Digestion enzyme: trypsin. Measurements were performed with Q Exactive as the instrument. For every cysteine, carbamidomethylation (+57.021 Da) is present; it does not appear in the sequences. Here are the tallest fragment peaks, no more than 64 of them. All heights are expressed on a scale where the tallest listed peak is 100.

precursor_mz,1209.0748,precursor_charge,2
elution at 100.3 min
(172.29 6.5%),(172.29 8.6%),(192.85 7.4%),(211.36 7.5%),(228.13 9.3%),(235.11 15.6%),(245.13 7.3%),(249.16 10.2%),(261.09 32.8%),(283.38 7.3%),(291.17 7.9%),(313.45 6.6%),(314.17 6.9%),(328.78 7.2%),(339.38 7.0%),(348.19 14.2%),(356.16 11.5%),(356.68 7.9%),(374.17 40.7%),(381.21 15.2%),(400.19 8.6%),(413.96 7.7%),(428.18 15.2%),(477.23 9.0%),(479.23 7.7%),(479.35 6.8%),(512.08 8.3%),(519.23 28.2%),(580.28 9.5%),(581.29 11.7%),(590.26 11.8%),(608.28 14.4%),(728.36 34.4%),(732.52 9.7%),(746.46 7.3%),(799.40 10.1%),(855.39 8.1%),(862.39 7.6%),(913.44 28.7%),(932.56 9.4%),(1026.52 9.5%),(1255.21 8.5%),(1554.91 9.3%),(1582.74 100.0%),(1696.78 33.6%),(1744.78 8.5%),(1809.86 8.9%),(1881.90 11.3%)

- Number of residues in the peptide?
  21 amino acid residues.

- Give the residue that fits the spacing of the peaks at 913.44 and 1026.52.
  The gap equals 113.08 and corresponds to leucine or isoleucine (L/I), which has a residue mass of 113.08.

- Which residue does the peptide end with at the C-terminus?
  K, that is, lysine.

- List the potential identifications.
  EMLYALNPSQDEINAFAQ[Deamidated]SFK
Confidence: high
Also possible: none

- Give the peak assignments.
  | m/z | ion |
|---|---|
| 381.21 | y3 |
| 581.29 | y5 |
| 728.36 | y6 |
| 799.40 | y7 |
| 913.44 | y8 |
| 1026.52 | y9 |
| 1582.74 | y14 |
| 1696.78 | y15 |
| 1809.86 | y16 |
| 261.09 | b2 |
| 374.17 | b3 |
| 608.28 | b5 |
| 356.16 | b3-H2O |
| 519.23 | b4-H2O |
| 590.26 | b5-H2O |
| 580.28 | a5 |
| 228.13 | LN internal |
| 235.11 | YA internal |
| 245.13 | ML internal |
| 348.19 | LYA internal |
| 428.18 | PSQD internal |
| 479.23 | MLYA internal |

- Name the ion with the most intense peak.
  At m/z 1582.74: y14, corresponding to the last 14 residues (PSQDEINAFAQSFK), charge 1+.

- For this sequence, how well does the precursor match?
  Since the calculated m/z is 1209.0701, the error works out to +3.9 ppm.